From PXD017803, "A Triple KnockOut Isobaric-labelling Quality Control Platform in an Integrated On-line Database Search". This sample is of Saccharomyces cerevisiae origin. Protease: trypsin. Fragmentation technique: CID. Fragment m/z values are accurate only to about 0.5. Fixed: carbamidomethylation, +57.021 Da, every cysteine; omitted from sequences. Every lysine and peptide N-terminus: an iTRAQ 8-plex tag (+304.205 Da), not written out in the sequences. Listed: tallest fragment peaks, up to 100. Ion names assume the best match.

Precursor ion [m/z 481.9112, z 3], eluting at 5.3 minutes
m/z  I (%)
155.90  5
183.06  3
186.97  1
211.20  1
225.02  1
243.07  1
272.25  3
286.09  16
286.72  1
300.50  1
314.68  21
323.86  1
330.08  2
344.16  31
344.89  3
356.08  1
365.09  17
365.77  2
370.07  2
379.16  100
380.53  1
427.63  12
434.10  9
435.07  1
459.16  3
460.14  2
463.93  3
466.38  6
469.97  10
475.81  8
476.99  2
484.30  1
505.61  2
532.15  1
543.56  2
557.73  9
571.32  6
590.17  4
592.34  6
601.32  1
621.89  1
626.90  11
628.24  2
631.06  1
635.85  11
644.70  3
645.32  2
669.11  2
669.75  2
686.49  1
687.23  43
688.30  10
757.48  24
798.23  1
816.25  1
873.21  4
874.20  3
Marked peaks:
155.90 → y1
330.08 → y3
590.17 → y5
687.23 → y6
344.16 → y6++
873.21 → y8
434.10 → b1
571.32 → b2
286.09 → b2++
628.24 → b3
314.68 → b3++
757.48 → b4
379.16 → b4++
427.63 → b5++
557.73 → b7++
644.70 → b9++
459.16 → y4-H2O
592.34 → b8-H2O++
635.85 → b9-H2O++
435.07 → b1 13C
688.30 → y6 13C
874.20 → y8 13C
Best match: EHGEPLFSSH
Assignment confidence: secure, 99%
Modifications: only the fixed ones; Calculated monoisotopic mass: 1442.7097 Da; Mass error: +1.4 ppm; Bond coverage: 7 of 9; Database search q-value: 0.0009; Protein match: Fructose-bisphosphate aldolase (FBA1, P14540)